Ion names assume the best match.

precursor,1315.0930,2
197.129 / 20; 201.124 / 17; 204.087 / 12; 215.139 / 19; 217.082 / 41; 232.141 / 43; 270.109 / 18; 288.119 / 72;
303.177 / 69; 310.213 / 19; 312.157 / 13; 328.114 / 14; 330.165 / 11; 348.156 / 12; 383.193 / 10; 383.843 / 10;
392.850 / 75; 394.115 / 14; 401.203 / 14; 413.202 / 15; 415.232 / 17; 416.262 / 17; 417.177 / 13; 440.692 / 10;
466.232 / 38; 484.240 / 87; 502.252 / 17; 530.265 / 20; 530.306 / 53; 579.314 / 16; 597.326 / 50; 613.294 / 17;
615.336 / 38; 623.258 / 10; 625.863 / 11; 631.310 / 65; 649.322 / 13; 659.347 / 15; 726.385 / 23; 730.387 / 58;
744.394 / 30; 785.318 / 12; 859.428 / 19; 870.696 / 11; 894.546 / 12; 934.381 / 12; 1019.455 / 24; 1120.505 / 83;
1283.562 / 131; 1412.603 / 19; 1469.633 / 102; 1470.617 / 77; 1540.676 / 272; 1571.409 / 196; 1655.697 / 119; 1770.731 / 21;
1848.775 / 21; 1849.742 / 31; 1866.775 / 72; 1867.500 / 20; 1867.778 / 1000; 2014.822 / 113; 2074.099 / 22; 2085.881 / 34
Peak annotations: y(17) 1867.778; y(14) 1540.676; y(11) 1283.562; y(15) 1655.697; y(18) 2014.822; y(13) 1469.633; y(10) 1120.505; internal SEA 288.119; y(3) 303.177; y(7) 730.387; y(5) 530.306; b(6)-18 597.326; y(2) 232.141; internal SE 217.082; b(6) 615.336; y(19) 2085.881; b(7)-18 744.394; y(9) 1019.455; b(2)-18 197.129; y(8) 859.428; b(2) 215.139; y(12) 1412.603; b(3)-18 310.213; internal SEA-18 270.109; y(4) 416.262; internal LS 201.124; y(6) 659.347; internal PDD 328.114; internal LSEA 401.203; internal LSE-18 312.157; y(17)^2+ 934.381; internal EAF 348.156; internal LSE 330.165
Matches:
* LTLSEAFPDDAGEYTC[Carbamidomethyl]EAENIAGR [99%]
Elemental formula: C111H169N29O43S; Monoisotopic mass: 2628.1650 Da; Error: +2.5 ppm; Matched intensity: 72%

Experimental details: Organism: Schistosoma mansoni. Conditions of this sample: material: esophageal fragment; time: adult, 45 days after mouse infection. Digest: trypsin.